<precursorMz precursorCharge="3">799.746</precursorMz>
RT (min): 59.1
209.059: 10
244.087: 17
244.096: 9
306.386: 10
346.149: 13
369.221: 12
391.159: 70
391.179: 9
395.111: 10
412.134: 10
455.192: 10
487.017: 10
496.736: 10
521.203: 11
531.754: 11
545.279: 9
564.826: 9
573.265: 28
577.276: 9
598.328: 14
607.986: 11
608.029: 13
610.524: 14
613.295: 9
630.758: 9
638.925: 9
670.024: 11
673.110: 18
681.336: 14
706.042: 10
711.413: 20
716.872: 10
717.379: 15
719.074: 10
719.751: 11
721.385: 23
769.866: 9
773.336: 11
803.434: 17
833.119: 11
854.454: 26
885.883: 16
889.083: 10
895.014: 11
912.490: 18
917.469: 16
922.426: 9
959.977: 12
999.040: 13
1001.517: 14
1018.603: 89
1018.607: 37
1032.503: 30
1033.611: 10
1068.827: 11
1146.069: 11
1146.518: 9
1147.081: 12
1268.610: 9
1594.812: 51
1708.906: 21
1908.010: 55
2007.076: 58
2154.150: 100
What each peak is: 598.33 = y(6) | 711.41 = y(7) +I | 1018.60 = y(10) +PPL | 1594.81 = y(15) | 854.45 = y(16)^2 +I | 1908.01 = y(18) +SL | 2007.08 = y(19) +V | 2154.15 = y(20) +F | 244.10 = b(2) +NE | 391.16 = b(3) +F | 803.43 = b(7) | 917.47 = b(8) +N | 564.83 = y(11)-H2O^2 | 1146.52 = b(10)-H2O | 1032.50 = b(19)-NH3^2
Assignment: NEFVSLINC(+57.02)SSQPPLISHGIGK
Conf.: 0.90
Close rivals: n/a
Theoretical neutral mass: 2396.2158 Da
Intensity explained: 48%
Bond coverage: 9 of 21
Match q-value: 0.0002
Species: Homo sapiens
Precursor neutral mass: 2396.216 Da

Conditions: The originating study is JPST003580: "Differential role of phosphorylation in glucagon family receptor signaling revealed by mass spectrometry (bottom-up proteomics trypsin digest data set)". The biological material was derived from Homo sapiens. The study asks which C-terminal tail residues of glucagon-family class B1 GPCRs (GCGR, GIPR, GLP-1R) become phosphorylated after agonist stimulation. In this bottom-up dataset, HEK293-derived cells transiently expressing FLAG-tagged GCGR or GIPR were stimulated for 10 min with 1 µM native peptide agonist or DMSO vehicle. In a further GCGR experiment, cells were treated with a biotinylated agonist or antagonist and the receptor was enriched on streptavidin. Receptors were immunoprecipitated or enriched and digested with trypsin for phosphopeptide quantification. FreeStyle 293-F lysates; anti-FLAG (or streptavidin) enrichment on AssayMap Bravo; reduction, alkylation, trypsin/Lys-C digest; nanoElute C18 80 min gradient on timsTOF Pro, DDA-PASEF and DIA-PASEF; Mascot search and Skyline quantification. Experimental condition: strain: FreeStyle 293-F; material: cells; treatment: biotinylated GCGR agonist; dose: 1 µM; time: 10 min. The protein sample was treated with trypsin for digestion.